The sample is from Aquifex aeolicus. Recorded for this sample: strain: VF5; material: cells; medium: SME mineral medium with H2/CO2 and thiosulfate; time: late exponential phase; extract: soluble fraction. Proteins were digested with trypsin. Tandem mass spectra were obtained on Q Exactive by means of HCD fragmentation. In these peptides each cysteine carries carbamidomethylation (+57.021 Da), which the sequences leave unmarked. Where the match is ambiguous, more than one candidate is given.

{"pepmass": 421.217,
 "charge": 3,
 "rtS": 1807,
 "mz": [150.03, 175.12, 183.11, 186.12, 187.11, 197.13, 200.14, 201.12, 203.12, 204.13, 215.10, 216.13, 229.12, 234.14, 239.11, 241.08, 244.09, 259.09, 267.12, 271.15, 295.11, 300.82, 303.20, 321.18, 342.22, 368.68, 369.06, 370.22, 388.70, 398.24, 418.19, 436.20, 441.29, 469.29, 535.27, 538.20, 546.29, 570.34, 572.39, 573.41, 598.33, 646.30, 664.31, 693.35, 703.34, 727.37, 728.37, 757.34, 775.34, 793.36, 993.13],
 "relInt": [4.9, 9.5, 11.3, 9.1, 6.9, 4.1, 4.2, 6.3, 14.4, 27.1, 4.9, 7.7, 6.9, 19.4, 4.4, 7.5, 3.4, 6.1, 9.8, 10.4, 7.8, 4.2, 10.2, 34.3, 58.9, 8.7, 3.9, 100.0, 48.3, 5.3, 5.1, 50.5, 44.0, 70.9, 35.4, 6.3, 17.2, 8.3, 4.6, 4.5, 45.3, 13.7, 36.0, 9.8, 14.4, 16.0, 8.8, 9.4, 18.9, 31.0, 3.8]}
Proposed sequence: RGGVVEEVDSSK
Posterior probability: 0.99
Modified residues: none; Chemical formula: C51H88N16O21; Explained intensity: 71%; Bond coverage: 8 of 11; Organism: Aquifex aeolicus; Neutral mass: 1260.629 Da
Labelled peaks:
- y2, 234.14
- y3, 321.18
- y4, 436.20
- y5, 535.27
- y6, 664.31
- y7, 793.36
- b3, 271.15
- b4, 370.22
- b5, 469.29
- b6, 598.33
- b7, 727.37
- y2-H2O, 216.13
- y4-H2O, 418.19
- y6-H2O, 646.30
- y7-H2O, 775.34
- a4, 342.22
- a5, 441.29
- a6, 570.34
- int. VD-CO, 187.11
- int. VE-CO, 201.12
- int. VD, 215.10
- int. VE, 229.12
- int. EE-H2O, 241.08
- int. EE, 259.09
Another precursor seems to contribute: M[+15.9949]FNEVGK (2+), giving y2 204.13, b2 295.11, y3 303.20, b4 538.20, y5 546.29, y6 693.35